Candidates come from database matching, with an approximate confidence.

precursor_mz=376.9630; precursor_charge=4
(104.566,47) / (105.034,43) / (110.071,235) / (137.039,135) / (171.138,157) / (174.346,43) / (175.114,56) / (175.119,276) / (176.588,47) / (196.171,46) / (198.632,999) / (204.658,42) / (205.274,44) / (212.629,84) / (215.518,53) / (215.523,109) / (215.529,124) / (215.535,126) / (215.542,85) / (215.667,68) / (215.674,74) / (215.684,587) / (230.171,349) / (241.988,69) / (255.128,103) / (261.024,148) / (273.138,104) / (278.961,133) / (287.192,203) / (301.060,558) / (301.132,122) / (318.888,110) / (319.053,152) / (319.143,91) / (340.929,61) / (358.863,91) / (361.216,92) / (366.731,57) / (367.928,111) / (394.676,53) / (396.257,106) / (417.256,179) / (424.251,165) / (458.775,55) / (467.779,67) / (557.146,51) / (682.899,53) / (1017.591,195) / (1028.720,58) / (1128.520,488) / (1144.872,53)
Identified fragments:
- 175.12: y1 +R
- 366.73: y4^2+ +EAK(tmt)
- 417.26: y5^2+ +T
- 467.78: y6^2+ +T
- 287.19: b1 +(tmt)-G
- 424.25: b2 +H
- 212.63: b2^2+
- 458.78: y6-18^2+
- 1017.59: y7-64
- 396.26: a2
- 110.07: immonium H
- 230.17: whole tag
First choice: (tmt)-GHM(ox)TTEAK(tmt)R
Confidence in the match: confident
Modifications: a TMT 6/10/11-plex tag on the N-terminus, oxidation on M3 and a TMT 6/10/11-plex tag on K8 | Molecular formula: C57[13C]8H111N17[15N]2O19S | Calculated monoisotopic mass: 1503.8233 Da | Precursor error: -0.3 ppm | Intensity explained: 26% | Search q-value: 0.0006 | Species: Homo sapiens | Observed mass: 1503.823 Da | Stretches of unproven order: E6-K8

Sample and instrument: Biological source: Homo sapiens. Enzyme used for proteolysis: trypsin. The spectra were recorded on Q Exactive HF-X. Multiply charged fragments may be listed at their singly charged m/z, since the data were charge-deconvoluted.